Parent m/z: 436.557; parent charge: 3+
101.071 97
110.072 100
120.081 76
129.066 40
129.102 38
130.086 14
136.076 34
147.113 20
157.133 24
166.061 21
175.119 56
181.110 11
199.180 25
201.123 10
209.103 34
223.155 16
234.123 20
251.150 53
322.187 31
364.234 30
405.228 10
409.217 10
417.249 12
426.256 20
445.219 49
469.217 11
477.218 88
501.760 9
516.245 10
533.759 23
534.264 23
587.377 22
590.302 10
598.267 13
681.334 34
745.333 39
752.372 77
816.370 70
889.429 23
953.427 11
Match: GAILHAFEM[+15.9949]FR, confident, 99%
PTMs: oxidation on M9 | Chemical formula: C60H90N16O15S | Monoisotopic mass: 1306.6492 Da | Matched intensity: 78% | Bonds covered: 9 of 10 | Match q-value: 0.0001 | From protein: Meprin A subunit alpha (Mep1a, P28825) | Position in protein: 92-102 | Order taken from the database: G1-A2
Fragment matches: 101.071: a2 | 110.072: imm H | 120.081: imm F | 129.066: b2 | 175.119: y1 | 181.110: internal HA-CO | 209.103: internal HA | 223.155: internal LH-CO | 251.150: internal LH | 322.187: y2 | 364.234: internal ILH | 445.219: y7-CH4SO^2 | 469.217: y3 | 477.218: y7^2 | 501.760: y8-CH4SO^2 | 533.759: y8^2 | 534.264: y4-CH4SO | 590.302: y9^2 | 598.267: y4 | 681.334: y5-CH4SO | 745.333: y5 | 752.372: y6-CH4SO | 816.370: y6 | 889.429: y7-CH4SO | 953.427: y7

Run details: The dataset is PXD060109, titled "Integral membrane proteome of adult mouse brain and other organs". The sample was taken from Mus musculus. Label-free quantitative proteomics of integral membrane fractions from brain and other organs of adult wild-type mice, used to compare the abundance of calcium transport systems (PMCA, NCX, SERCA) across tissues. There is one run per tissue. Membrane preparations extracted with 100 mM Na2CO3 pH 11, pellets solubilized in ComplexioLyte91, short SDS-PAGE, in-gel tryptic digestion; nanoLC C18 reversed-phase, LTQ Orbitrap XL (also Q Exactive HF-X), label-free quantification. Conditions of this sample: genotype: wild type; material: kidney; extract: integral membrane fraction (carbonate-extracted); time: adult. The sample was digested using trypsin.